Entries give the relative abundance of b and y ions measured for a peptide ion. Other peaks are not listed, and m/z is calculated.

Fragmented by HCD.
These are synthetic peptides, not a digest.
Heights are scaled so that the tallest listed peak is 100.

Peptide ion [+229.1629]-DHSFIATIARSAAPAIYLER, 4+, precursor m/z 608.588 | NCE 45
345.197: 100 <b1> | 482.256: 86 <b2> | 241.632: 79 <b2++> | 569.288: 76 <b3>
175.119: 75 <y1> | 285.148: 62 <b3++> | 580.309: 36 <y4> | 861.483: 36 <y7>
801.952: 30 <y15++> | 1090.589: 28 <y10> | 716.357: 27 <b4> | 417.246: 21 <y3>
671.377: 17 <b10++> | 693.393: 17 <y5> | 766.433: 17 <y14++> | 358.682: 16 <b4++>
764.430: 16 <y6> | 932.520: 16 <y8> | 1003.557: 13 <y9> | 858.494: 11 <y16++>
304.162: 10 <y2> | 750.412: 9 <b12++> | 659.367: 7 <y12++> | 785.931: 7 <b13++>
415.224: 6 <b5++> | 715.909: 6 <y13++> | 829.441: 5 <b5> | 714.893: 4 <b11++>
450.742: 3 <b6++> | 501.266: 3 <b7++> | 834.457: 3 <b14++> | 900.478: 3 <b6>
431.245: 2 <y7++> | 511.291: 2 <y14+++> | 623.849: 2 <y11++> | 932.028: 2 <y17++>
1001.525: 2 <b7> | 1185.646: 2 <b9> | 1428.780: 2 <b11> | 347.200: 1 <y5++>
593.327: 1 <b9++> | 869.976: 1 <b15++> | 926.518: 1 <b16++>

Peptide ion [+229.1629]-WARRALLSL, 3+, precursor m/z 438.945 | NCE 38
132.102: 100 <y1> | 219.134: 88 <y2> | 492.309: 41 <b6++> | 435.767: 24 <b5++>
548.851: 18 <b7++> | 322.198: 12 <b3++> | 400.248: 12 <b4++> | 416.250: 12 <b1>
487.287: 12 <b2>

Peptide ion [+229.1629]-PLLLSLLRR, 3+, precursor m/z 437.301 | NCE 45
440.307: 100 <b2> | 175.119: 77 <y1> | 553.391: 39 <b3> | 327.223: 8 <b1>
666.475: 7 <b4> | 644.420: 6 <y5> | 753.507: 4 <b5> | 757.504: 4 <y6>
444.304: 3 <y3> | 279.198: 2 <y4++> | 322.714: 2 <y5++> | 331.220: 2 <y2>
379.256: 2 <y6++> | 435.798: 2 <y7++> | 557.388: 2 <y4> | 222.656: 1 <y3++>
492.340: 1 <y8++> | 870.588: 1 <y7> | 983.672: 1 <y8>

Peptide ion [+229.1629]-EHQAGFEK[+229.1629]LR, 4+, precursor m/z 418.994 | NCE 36
359.213: 100 <b1> | 496.272: 79 <b2> | 525.319: 72 <y7++> | 489.800: 66 <y6++>
175.119: 61 <y1> | 312.669: 33 <b3++> | 248.639: 25 <b2++> | 387.755: 17 <y4++>
323.234: 15 <y3++> | 589.348: 14 <y8++> | 461.290: 12 <y5++> | 376.698: 7 <b5++>
288.203: 5 <y2> | 348.187: 4 <b4++> | 624.330: 3 <b3> | 393.235: 2 <y8+++>
438.921: 2 <y9+++> | 978.593: 2 <y6>

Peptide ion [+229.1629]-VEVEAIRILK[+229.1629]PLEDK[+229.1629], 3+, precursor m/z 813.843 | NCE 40
376.276: 100 <y1> | 830.482: 56 <y5> | 1032.627: 39 <b14++> | 458.281: 33 <b2>
329.239: 30 <b1> | 686.392: 23 <b4> | 805.524: 20 <b10++> | 757.429: 17 <b5>
491.303: 16 <y2> | 1056.146: 15 <y14++> | 557.350: 13 <b3> | 870.513: 13 <b6>
991.624: 13 <y13++> | 877.569: 12 <y11++> | 513.811: 10 <b7++> | 975.114: 10 <b13++>
620.345: 9 <y3> | 1187.740: 9 <y6> | 942.090: 7 <y12++> | 594.374: 6 <y6++>
1252.783: 6 <b9> | 1026.615: 5 <b7> | 707.458: 4 <y8++> | 733.429: 4 <y4>
1300.824: 4 <y7> | 1413.908: 4 <y8> | 570.353: 3 <b8++> | 785.508: 3 <y9++>
910.592: 3 <b12++> | 1610.041: 3 <b10> | 626.895: 2 <b9++>

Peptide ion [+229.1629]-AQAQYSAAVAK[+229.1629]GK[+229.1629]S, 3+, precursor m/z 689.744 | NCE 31
774.451: 100 <b11++> | 301.207: 50 <b1> | 474.816: 50 <y5++> | 520.329: 50 <y3>